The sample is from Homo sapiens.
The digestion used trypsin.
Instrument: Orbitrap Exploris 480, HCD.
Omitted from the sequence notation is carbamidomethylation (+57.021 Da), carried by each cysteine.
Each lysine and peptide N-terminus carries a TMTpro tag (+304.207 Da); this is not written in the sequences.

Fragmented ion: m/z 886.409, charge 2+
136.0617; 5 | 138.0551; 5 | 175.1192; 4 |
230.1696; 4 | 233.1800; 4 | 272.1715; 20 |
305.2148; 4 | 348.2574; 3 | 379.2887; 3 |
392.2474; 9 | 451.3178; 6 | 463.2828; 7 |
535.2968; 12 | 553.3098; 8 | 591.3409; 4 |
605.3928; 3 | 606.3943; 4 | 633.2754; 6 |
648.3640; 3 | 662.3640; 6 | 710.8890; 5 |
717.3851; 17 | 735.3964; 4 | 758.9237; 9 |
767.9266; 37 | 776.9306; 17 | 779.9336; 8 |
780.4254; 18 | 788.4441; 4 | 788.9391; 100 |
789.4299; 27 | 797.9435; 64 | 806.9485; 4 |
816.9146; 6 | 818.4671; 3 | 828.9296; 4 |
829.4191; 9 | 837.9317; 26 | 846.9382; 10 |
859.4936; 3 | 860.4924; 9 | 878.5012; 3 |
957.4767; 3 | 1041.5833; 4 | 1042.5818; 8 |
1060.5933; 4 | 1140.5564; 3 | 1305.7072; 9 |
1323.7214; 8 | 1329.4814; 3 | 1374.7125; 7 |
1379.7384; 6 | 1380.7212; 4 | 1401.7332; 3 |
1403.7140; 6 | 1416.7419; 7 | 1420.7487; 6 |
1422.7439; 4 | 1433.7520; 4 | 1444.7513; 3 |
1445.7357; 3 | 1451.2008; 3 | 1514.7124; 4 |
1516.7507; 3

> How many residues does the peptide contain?
A total of 14 residues.

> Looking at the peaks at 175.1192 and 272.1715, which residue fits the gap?
The spacing comes out at 97.0523. That corresponds to proline (P), residue mass 97.0528.

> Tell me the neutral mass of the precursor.
1770.803 Da, which is the difference m/z − 1.00728 multiplied by 2.

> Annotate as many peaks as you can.
175.1192 y(1)+, 272.1715 y(2)+, 305.2148 whole tag, 392.2474 b(1)+, 463.2828 b(2)+, 535.2968 y(5)-H3PO4+, 591.3409 b(4)+, 633.2754 y(5)+, 648.3640 b(5)+, 717.3851 b(6)-H3PO4+, 859.4936 y(8)-H3PO4+, 1041.5833 b(9)-H3PO4+

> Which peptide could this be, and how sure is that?
SAGAGS[Phospho]PARPPS[Phospho]PR
Reliability: good, 90%

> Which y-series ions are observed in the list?
y1, y2 and y5.

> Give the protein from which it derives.
U7 snRNA-associated Sm-like protein LSm11 (LSM11, P83369), residues 10 to 23.

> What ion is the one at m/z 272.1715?
The ion at m/z 272.1715 is y(2)+, corresponding to the last 2 residues (PR), charge 1+.